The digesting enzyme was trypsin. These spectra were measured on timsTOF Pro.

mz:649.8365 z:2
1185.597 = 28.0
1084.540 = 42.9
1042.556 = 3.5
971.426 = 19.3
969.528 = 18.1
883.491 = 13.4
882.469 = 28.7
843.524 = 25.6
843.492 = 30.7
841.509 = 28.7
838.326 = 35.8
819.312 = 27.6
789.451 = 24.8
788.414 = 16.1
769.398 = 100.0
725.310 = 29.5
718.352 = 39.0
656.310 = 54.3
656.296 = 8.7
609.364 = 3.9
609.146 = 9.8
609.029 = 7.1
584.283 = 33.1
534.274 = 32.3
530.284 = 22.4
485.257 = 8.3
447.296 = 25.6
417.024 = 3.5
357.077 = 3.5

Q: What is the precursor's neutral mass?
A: First m/z − 1.00728, then × 2: 1297.658 Da.

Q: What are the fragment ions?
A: 656.31: y6, 769.40: y7 +L, 882.47: y8 +I, 969.53: y9 +S, 485.26: y9++, 1084.54: y10 +D, 1185.60: y11 +T, 530.28: b5, 534.27: b10++, 584.28: y11-H2O++

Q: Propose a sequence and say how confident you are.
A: LTDSILTDAHGR (confident)

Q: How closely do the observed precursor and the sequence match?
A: Calculation gives m/z 649.8386, hence an error of -3.2 ppm.

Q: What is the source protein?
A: Beta-1,3-glucan linked protein (DAPK24_046890, A0AAV5R974, Pichia kluyveri), residues 242 to 253.

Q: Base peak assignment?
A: That peak, m/z 769.398, is y7: the last 7 residues (LTDAHGR), charge 1+.